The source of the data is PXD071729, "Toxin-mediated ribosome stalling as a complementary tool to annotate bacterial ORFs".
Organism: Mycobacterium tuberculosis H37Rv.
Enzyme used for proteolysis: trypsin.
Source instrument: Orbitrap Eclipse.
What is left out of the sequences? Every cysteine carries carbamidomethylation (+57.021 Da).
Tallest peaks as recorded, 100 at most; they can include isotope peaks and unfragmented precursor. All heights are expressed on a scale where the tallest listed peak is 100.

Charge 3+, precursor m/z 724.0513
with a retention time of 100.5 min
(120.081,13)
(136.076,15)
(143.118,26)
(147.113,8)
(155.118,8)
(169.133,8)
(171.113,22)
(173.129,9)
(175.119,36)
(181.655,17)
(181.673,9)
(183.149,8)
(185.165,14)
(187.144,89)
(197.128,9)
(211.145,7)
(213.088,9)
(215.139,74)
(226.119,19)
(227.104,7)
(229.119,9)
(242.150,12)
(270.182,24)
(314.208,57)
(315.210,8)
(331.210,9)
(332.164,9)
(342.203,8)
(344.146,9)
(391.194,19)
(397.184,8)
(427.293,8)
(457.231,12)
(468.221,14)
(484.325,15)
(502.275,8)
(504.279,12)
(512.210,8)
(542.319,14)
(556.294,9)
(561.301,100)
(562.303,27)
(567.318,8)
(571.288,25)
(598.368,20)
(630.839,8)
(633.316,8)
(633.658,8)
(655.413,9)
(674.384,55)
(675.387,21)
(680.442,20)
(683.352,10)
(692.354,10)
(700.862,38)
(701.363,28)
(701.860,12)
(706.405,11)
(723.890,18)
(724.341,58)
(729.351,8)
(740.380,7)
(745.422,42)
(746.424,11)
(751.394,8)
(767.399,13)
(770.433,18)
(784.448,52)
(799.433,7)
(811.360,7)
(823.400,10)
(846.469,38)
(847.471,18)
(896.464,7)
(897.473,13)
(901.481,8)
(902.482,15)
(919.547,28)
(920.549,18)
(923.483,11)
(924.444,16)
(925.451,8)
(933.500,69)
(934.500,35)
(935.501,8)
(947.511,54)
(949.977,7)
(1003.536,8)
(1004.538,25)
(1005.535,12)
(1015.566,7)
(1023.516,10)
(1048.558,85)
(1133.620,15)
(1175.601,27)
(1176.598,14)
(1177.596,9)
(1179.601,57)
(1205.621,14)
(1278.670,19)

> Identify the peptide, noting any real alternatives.
TLVIDLDPQGNASTALGITDR (very high)

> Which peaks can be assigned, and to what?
{"175.119": "y1", "187.144": "a2", "197.128": "b2-H2O", "213.088": "int(DP)", "215.139": "b2", "226.119": "int(PQ)", "229.119": "int(ID)", "242.150": "int(ALG)", "314.208": "b3", "315.210": "b3 13C", "342.203": "int(IDL)", "344.146": "int(DLD)", "391.194": "y3", "397.184": "int(PQGN)", "427.293": "b4", "457.231": "int(IDLD)", "468.221": "int(PQGNA)", "504.279": "y4", "542.319": "b5", "561.301": "y5", "562.303": "y5 13C", "674.384": "y6", "675.387": "y6 13C", "692.354": "y14-NH3 2+", "700.862": "y14 2+", "701.363": "y14 2+ 13C", "701.860": "y14 2+ 13C2", "745.422": "y7", "746.424": "y7 13C", "770.433": "b7", "846.469": "y8", "847.471": "y8 13C", "933.500": "y9", "934.500": "y9 13C", "935.501": "y9 13C2", "1004.538": "y10", "1005.535": "y10 13C", "1175.601": "y12", "1176.598": "y12 13C", "1177.596": "y12 13C2"}
Another precursor seems to contribute: AVVMTYWNPVLR, 2+, precursor 724.89. Ions: b2 171.113, b3 270.182, y4 484.325, y5 598.368, y6 784.448, y7 947.511, y8 1048.558, y9 1179.601, y10 1278.670